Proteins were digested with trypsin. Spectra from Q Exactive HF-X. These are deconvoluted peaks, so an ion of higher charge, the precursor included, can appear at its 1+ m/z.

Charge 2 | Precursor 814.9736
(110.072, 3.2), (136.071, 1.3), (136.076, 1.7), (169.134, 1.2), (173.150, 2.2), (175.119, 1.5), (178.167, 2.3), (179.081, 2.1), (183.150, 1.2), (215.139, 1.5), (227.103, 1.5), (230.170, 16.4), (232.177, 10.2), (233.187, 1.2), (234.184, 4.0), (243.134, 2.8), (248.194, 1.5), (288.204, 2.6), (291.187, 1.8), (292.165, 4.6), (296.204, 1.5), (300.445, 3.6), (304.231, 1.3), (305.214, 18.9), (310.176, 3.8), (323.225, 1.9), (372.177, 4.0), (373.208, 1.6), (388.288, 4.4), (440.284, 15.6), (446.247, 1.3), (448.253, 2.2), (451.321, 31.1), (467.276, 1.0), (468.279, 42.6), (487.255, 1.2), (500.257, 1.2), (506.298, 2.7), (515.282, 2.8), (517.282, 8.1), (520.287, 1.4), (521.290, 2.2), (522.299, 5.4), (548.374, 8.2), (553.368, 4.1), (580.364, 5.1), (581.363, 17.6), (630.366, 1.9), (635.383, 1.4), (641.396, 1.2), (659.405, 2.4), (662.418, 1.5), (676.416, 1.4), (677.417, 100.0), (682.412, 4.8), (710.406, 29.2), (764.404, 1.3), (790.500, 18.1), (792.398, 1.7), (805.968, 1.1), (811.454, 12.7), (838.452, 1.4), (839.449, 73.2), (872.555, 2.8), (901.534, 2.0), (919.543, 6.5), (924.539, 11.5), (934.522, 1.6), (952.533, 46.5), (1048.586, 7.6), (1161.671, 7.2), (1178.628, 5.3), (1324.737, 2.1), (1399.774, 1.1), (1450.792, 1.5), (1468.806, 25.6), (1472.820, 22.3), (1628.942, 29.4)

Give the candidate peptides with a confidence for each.
[TMTpro]-YLEELPEK[TMTpro] (confidence 99%)

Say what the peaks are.
m/z 136.076: imm Y
m/z 215.139: int LE-CO
m/z 227.103: int PE
m/z 243.134: int LE
m/z 305.214: whole tag
m/z 372.177: int LEE
m/z 440.284: a1
m/z 451.321: y1
m/z 468.279: b1
m/z 553.368: a2
m/z 580.364: y2
m/z 581.363: b2
m/z 659.405: y3-H2O
m/z 677.417: y3
m/z 682.412: a3
m/z 710.406: b3
m/z 790.500: y4
m/z 805.968: precursor-H2O²⁺
m/z 811.454: a4
m/z 839.449: b4
m/z 901.534: y5-H2O
m/z 919.543: y5
m/z 924.539: a5
m/z 934.522: b5-H2O
m/z 952.533: b5
m/z 1048.586: y6
m/z 1161.671: y7
m/z 1178.628: b7
m/z 1628.942: precursor

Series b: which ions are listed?
b1, b2, b3, b4, b5 and b7.